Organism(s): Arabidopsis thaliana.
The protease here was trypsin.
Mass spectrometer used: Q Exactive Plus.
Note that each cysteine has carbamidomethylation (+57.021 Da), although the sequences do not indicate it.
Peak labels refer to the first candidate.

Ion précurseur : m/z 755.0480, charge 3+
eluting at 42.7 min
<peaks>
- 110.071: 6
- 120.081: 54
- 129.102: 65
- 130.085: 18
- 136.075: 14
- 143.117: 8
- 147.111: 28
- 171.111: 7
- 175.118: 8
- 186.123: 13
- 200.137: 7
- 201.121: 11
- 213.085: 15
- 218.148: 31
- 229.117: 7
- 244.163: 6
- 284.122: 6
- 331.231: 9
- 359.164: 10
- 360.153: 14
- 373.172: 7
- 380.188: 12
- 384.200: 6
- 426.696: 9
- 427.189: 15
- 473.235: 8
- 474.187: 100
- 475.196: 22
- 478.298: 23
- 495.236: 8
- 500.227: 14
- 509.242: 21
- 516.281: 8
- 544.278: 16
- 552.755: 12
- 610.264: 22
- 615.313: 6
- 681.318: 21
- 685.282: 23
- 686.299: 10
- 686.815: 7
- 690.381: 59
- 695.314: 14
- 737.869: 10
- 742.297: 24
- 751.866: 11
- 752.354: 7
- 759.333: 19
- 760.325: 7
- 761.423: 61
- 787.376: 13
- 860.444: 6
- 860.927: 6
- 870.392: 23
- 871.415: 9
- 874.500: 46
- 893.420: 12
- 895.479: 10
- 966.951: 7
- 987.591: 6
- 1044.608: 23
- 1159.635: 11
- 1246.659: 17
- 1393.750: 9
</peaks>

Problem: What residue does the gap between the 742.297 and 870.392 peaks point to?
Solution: The gap comes to 128.095. The residue that fits is lysine (K), residue mass 128.095.

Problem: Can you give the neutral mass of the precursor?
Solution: (m/z − 1.00728) × 3 = 2262.122 Da.

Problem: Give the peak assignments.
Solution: 147.111 = y1 +K | 218.148 = y2 +A | 331.231 = y3 +L | 478.298 = y4 +F | 690.381 = y6 +PD | 761.423 = y7 +A | 874.500 = y8 +I | 987.591 = y9 +L | 1044.608 = y10 +G | 1159.635 = y11 +D | 1246.659 = y12 +S | 1393.750 = y13 +F | 895.479 = y17 2+ | 359.164 = b3 +SRD | 474.187 = b4 +D | 685.282 = b6 +PN | 742.297 = b7 +G | 870.392 = b8 +K | 509.242 = b9 2+ +F | 552.755 = b10 2+ +S | 610.264 = b11 2+ +D | 695.314 = b13 2+ +GL | 751.866 = b14 2+ +I | 787.376 = b15 2+ +A | 893.420 = b17 2+ +PD | 966.951 = b18 2+ +F | 129.102 = y1-H2O | 130.085 = y1-NH3 | 200.137 = y2-H2O | 201.121 = y2-NH3 | 615.313 = y12-NH3 2+ | 426.696 = b8-H2O 2+ | 427.189 = b8-NH3 2+ | 500.227 = b9-H2O 2+ | 686.815 = b13-NH3 2+ | 143.117 = GL-CO internal | 171.111 = GL internal | 186.123 = GK internal | 213.085 = DP internal | 284.122 = APD internal | 360.153 = PDF internal | 373.172 = SDGL internal | 473.235 = PDFL internal | 120.081 = F immonium

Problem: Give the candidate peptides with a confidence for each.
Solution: SRDDPNGKFSDGLIAPDFLAK (secure)

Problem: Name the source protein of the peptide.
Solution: Inactive GDSL esterase/lipase-like protein 23 (GLL23, Q8W4H8), residues 68 to 88 (shared; other genes: 2).

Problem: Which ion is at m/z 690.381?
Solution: Ion y6 is the peak at m/z 690.381: the last 6 residues (PDFLAK), charge 1+.

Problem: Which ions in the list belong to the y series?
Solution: y1, y2, y3, y4, y6, y7, y8, y9, y10, y11, y12, y13 and y17.

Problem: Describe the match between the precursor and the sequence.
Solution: Calculated m/z: 755.0500; error: -2.6 ppm.